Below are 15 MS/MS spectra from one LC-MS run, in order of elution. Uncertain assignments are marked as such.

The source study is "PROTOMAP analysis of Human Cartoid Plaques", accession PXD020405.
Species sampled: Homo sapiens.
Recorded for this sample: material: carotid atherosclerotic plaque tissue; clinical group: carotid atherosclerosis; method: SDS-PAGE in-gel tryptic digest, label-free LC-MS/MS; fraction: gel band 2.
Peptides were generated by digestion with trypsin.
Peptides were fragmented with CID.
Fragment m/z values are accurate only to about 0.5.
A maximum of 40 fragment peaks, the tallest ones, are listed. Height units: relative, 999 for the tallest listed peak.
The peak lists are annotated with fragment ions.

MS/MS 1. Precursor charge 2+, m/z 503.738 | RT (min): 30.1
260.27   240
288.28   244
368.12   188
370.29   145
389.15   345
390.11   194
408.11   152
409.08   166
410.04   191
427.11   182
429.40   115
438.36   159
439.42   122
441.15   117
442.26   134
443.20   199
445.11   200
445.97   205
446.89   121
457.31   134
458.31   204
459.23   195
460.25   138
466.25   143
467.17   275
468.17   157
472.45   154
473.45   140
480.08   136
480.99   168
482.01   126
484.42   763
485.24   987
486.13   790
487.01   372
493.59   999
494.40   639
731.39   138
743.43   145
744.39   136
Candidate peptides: not identified

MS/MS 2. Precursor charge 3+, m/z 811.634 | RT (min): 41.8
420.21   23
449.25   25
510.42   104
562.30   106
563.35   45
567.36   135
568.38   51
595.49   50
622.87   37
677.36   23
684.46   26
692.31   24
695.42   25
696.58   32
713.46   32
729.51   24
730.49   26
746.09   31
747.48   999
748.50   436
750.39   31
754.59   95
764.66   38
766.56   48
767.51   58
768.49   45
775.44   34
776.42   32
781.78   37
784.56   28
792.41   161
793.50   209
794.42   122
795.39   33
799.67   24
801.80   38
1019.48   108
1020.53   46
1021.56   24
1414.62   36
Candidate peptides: not identified

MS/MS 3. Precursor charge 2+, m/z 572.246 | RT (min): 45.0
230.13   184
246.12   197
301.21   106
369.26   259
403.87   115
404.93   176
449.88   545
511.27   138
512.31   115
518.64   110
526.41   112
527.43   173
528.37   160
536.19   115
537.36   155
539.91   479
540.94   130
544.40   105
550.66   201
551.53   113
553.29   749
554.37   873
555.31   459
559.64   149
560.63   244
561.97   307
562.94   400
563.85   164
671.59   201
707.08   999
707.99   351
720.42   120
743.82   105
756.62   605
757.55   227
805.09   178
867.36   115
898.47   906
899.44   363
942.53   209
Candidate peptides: unknown

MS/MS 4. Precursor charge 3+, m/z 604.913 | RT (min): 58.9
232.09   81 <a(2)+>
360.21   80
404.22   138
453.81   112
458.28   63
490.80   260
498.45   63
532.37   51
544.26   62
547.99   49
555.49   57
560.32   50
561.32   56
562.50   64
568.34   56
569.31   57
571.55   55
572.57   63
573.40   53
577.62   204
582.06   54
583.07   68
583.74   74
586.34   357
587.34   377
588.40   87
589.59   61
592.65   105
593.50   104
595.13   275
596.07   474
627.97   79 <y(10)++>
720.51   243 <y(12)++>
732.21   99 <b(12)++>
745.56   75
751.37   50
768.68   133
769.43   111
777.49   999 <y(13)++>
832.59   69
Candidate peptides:
* C(+57.02)VNGQC(+71.04)VC(+57.02)HEGFM(+15.99)GK, probability 0.55

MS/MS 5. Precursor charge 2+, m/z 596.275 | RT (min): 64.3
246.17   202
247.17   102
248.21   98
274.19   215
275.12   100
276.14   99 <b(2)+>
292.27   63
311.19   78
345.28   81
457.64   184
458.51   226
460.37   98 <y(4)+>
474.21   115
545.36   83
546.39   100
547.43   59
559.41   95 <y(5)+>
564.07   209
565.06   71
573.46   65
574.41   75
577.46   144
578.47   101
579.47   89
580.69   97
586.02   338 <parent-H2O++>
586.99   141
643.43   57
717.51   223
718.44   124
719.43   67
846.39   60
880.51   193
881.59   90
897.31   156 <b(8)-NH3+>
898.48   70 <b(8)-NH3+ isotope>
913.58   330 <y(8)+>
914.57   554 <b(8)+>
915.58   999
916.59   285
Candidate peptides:
* C(+57.02)DC(+57.02)HGVKGQK selected as M+3, probability 0.85
Intensity explained: 27% | Taxon: Homo sapiens | Residues the ladder does not order: C1-D2, C3-G5, K7-G8, Q9-K10

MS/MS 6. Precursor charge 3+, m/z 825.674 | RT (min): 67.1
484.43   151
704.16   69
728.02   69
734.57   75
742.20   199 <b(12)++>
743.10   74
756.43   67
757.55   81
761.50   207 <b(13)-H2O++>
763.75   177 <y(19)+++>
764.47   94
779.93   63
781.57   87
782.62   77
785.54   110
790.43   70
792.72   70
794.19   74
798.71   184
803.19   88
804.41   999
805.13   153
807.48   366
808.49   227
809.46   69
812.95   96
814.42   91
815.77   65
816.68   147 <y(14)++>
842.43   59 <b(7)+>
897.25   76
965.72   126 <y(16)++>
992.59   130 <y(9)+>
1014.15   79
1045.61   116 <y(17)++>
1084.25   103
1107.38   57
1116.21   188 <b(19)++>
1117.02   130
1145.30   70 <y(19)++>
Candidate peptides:
* GQAQC(+57.02)HC(+57.02)PENYHGDGM(+15.99)VC(+57.02)LPK selected as M+1, probability 0.75
* GQAQC(+57.02)HC(+57.02)P(+15.99)ENYHGDGMVC(+57.02)LPK selected as M+1, probability 0.10
Taxon: Homo sapiens

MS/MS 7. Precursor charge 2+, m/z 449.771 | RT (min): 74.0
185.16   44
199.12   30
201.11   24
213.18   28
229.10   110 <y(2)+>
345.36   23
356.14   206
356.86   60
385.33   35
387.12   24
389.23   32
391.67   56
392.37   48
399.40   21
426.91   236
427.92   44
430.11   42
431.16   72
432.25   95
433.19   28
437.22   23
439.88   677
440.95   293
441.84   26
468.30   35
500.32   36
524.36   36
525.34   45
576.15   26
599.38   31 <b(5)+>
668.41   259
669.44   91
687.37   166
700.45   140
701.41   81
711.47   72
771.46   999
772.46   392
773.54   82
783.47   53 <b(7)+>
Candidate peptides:
* RLETVALP, probability 0.70

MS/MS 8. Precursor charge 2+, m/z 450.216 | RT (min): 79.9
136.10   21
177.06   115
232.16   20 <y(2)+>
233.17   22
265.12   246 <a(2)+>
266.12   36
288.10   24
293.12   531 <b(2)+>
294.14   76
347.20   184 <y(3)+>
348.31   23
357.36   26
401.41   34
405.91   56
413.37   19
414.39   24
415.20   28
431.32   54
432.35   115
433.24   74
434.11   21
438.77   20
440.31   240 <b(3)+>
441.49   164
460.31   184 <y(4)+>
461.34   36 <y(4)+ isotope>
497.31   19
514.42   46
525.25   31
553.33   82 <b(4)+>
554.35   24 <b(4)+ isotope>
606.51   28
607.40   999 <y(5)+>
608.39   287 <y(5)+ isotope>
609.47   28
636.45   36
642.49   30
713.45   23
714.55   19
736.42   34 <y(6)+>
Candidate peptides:
* YEFLN(+0.98)GR, probability 0.90
Intensity explained: 70% | Taxon: Homo sapiens | Residues the ladder does not order: G6-R7

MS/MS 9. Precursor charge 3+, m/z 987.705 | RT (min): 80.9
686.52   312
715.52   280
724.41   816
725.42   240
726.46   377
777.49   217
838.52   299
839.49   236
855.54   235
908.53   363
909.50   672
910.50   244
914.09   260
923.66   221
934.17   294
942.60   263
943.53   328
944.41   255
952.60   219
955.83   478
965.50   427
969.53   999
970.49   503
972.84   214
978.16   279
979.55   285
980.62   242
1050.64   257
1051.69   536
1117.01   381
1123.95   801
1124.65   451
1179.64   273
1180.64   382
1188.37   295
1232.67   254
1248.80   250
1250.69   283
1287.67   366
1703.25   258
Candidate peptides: no peptide assigned

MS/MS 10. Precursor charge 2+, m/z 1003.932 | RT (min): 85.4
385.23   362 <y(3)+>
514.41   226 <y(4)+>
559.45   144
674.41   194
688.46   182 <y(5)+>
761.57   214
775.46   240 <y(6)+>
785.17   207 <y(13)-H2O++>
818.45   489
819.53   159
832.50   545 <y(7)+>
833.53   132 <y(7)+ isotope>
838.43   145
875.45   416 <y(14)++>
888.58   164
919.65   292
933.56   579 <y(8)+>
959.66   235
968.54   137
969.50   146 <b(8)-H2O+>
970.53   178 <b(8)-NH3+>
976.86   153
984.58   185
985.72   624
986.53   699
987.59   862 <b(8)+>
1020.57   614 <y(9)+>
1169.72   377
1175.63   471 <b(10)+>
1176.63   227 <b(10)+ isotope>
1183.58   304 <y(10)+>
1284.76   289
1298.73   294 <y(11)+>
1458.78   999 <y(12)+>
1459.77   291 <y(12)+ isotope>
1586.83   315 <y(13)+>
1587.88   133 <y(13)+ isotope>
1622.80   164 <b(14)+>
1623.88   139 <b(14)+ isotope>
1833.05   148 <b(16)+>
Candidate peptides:
* GSLYQC(+57.02)DYSTGSC(+71.04)EPIR, probability 0.90
Intensity explained: 64% | Taxon: Homo sapiens | Residues the ladder does not order: G1-L3, P15-I16

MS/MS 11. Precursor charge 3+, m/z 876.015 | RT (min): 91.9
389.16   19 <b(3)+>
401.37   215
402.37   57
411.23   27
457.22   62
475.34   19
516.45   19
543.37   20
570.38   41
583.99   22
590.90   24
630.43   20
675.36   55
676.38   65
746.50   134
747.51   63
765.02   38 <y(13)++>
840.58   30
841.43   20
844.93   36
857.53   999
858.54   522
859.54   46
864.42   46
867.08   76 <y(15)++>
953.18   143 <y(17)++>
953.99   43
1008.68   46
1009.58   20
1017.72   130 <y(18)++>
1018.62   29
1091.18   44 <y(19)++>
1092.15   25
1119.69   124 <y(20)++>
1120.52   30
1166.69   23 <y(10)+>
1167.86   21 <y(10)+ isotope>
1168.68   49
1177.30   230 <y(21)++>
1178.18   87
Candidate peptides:
* C(+57.02)LDGFEGDGFSC(+71.04)TPSNPC(+57.02)SHPDR, probability 0.35

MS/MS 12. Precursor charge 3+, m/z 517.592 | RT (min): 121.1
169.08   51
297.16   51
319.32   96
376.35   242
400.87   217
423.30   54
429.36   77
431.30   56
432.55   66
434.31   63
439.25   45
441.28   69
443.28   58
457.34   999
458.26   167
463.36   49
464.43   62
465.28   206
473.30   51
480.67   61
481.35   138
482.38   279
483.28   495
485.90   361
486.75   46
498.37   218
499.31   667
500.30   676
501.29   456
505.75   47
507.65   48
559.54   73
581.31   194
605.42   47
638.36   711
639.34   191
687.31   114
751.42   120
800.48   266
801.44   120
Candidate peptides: not identified

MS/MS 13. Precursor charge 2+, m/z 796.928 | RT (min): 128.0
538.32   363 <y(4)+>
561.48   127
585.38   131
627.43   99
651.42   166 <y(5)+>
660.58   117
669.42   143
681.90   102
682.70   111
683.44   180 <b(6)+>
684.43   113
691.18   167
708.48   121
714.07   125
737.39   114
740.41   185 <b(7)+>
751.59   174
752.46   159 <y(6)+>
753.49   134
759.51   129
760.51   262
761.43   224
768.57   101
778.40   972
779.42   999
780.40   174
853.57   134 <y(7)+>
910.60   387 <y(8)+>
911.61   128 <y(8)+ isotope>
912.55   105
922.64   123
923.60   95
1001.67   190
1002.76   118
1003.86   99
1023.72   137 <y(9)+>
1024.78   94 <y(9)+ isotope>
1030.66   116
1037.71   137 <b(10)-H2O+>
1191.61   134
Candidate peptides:
* VLLDQ(+0.98)LGTTISFER, probability 0.95
Intensity explained: 27% | Taxon: Homo sapiens | Residues the ladder does not order: V1-Q5, S11-R14

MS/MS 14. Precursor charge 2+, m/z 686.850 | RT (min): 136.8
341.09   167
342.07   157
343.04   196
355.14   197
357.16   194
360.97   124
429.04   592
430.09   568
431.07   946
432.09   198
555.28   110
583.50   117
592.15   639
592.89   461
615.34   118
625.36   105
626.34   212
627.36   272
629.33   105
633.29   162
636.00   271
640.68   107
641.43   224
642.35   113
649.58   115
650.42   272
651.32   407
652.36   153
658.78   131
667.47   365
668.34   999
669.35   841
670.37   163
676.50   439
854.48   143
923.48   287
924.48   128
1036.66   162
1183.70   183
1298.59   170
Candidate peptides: no peptide assigned

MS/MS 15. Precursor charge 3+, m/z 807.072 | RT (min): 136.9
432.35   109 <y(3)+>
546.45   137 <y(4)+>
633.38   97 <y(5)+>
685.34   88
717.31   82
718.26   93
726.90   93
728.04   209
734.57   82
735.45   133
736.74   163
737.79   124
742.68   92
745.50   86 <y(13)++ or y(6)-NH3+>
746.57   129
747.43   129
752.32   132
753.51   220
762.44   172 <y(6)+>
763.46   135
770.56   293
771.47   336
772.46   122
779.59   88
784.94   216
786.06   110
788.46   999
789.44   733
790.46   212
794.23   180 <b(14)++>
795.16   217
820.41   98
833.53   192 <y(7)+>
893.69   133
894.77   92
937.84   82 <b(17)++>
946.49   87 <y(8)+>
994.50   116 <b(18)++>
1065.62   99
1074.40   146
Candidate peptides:
* M(+15.99)RDVVLSIVN(+0.98)DLTIAESNC(+57.02)PR, probability 0.30
* M(+15.99)RDVVLSIVNDLTIAESNC(+57.02)PR selected as M+1, probability 0.05